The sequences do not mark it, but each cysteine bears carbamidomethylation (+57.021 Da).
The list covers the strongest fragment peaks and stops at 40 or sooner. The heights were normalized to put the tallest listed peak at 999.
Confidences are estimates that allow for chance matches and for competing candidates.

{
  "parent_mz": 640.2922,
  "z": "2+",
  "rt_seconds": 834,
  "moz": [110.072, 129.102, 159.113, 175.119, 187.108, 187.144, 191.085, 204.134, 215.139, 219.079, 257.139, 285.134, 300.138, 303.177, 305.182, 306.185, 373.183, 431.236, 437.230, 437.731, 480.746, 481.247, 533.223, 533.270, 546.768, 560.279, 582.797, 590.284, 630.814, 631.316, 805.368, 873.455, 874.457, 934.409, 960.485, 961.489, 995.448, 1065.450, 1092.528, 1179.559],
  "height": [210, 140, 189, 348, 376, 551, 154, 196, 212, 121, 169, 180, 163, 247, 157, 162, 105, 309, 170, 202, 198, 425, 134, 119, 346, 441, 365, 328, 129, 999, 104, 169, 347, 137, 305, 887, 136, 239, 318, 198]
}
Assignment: TIMEADKDGDGK
Certainty: fairly confident
Also possible: none
Molecular formula: C51H86N14O22S; Monoisotopic mass: 1278.5762 Da; Backbone bonds with an ion: 4 of 11; Measured neutral mass: 1278.570 Da
Peak labels: 187.14 a2; 187.11 y2-NH3; 1065.45 y10; 215.14 b2; 204.13 y2; 129.10 y1-H2O; 934.41 y9; 805.37 y8

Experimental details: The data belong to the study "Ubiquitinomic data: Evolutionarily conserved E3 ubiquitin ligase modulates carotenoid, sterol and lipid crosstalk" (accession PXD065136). Species sampled: Phaffia rhodozyma. Sample conditions: strain: CBS 6938; material: cells; time: 12 h culture; extract: K-ε-GG ubiquitin remnant peptide enrichment. The proteins had been digested by trypsin. Mass spectrometer Q Exactive HF-X, fragmentation HCD.